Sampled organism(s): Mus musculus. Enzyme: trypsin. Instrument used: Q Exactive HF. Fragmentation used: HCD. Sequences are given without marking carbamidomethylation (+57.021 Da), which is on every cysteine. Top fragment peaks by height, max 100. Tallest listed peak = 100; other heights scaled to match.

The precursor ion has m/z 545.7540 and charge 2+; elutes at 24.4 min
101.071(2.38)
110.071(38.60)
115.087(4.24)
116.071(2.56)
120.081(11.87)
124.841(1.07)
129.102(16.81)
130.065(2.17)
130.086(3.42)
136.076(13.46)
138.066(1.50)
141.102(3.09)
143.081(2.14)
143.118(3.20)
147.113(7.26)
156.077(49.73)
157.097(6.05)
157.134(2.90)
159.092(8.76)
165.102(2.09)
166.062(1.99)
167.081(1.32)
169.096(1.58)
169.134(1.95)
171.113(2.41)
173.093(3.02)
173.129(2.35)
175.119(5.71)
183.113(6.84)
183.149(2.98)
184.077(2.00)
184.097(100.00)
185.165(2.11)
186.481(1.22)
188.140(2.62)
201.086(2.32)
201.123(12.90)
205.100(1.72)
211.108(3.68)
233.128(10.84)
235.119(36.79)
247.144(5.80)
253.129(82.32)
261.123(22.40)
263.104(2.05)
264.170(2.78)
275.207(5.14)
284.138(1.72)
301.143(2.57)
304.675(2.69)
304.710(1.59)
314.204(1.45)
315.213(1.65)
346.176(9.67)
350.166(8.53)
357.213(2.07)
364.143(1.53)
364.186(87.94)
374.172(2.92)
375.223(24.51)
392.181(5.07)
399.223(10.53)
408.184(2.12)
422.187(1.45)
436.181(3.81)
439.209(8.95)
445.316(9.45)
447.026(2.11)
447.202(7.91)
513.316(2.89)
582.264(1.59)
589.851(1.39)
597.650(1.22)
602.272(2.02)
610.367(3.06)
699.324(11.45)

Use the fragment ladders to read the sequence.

The precursor appears at m/z 545.7540 with charge 2+; its neutral mass is 1089.493 Da.

y ladder from the C-terminus, baseline water + proton = 19.018:
y1 156.077: +137.059 = H
y2 253.129: +97.052 = P
y3 439.209: +186.080 = W
y4 602.272: +163.063 = Y
y5 699.324: +97.052 = P
MH+ exceeds the last y ion by 391.18, corresponding to a gap, left open

These steps get as far as [gap 391.18]PYWPH, leaving the gaps open.

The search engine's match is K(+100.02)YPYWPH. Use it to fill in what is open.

K(+100.02)Y accounts for the 391.18 gap (calc. 391.174).
Peptide mass: 1089.492 Da (calculated).

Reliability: 0.90
Assignments: 156.077 = y1; 253.129 = y2; 439.209 = y3; 602.272 = y4; 699.324 = y5; 350.166 = y5²⁺; 392.181 = b2; 138.066 = y1-H2O; 235.119 = y2-H2O; 374.172 = b2-H2O; 201.123 = a1; 364.186 = a2; 233.128 = internal-YP-CO; 261.123 = internal-YP; 284.138 = internal-WP; 447.202 = internal-PYW; 110.071 = imm. H; 136.076 = imm. Y; 159.092 = imm. W